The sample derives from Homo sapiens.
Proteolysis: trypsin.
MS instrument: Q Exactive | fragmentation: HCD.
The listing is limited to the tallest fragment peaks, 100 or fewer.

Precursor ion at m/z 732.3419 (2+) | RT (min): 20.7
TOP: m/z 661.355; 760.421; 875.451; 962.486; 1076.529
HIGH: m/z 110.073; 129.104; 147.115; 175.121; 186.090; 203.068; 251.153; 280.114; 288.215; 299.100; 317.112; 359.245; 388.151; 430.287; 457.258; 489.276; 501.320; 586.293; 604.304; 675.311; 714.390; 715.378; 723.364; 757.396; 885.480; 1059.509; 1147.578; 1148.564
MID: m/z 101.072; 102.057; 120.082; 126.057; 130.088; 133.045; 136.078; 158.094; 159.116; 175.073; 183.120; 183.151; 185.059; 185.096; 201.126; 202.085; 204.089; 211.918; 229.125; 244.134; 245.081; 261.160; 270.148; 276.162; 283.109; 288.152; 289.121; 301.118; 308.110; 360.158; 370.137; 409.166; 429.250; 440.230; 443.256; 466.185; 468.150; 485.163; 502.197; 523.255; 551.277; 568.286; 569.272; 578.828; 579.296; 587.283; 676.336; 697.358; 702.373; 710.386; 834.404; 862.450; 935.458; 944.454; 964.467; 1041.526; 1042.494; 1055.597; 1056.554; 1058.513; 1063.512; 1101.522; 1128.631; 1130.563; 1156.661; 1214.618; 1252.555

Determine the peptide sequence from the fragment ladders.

Neutral mass 1462.669 Da (precursor m/z 732.3419, 2+).

y-ion series, C-terminus onward, starting at 19.018 (water plus a proton):
y1 175.121: +156.103 = R
y3 359.245: +184.124 = a gap (could be A + L/I, in either order)
y4 430.287: +71.042 = A
y5 501.320: +71.033 = A
y6 661.355: +160.035 = C(+57.02)
y7 760.421: +99.066 = V
y8 875.451: +115.030 = D
y9 962.486: +87.035 = S
y10 1076.529: +114.043 = N
Remaining mass between the last y ion and MH+: 387.15 = an unresolved gap

b series, read from the N-terminus, beginning at a proton (1.007):
b2 203.068: +202.061 = a gap (could be A + M, or D + S, in either order)
b3 317.112: +114.044 = N
b4 388.151: +71.039 = A
b5 502.197: +114.046 = N

What the steps support is [202.061]NANSDVC(cam)AA[184.124]R; they leave the rest open.

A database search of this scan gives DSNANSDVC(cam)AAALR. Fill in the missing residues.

202.061 = DS (calculated 202.059)
184.124 = AL (calculated 184.121)
The whole peptide comes to 1462.647 Da, against 1462.669 measured.

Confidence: 99%
Annotated peaks: 133.045 (imm C(cam)); 158.094 (y1-NH3); 175.073 (a2); 175.121 (y1); 185.059 (b2-H2O); 186.090 (internal NA); 202.085 (internal SN); 203.068 (b2); 289.121 (a3); 299.100 (b3-H2O); 317.112 (b3); 359.245 (y3); 360.158 (a4); 370.137 (b4-H2O); 388.151 (b4); 430.287 (y4); 501.320 (y5); 502.197 (b5); 661.355 (y6); 760.421 (y7); 875.451 (y8); 962.486 (y9); 1058.513 (y10-H2O); 1059.509 (y10-NH3); 1076.529 (y10)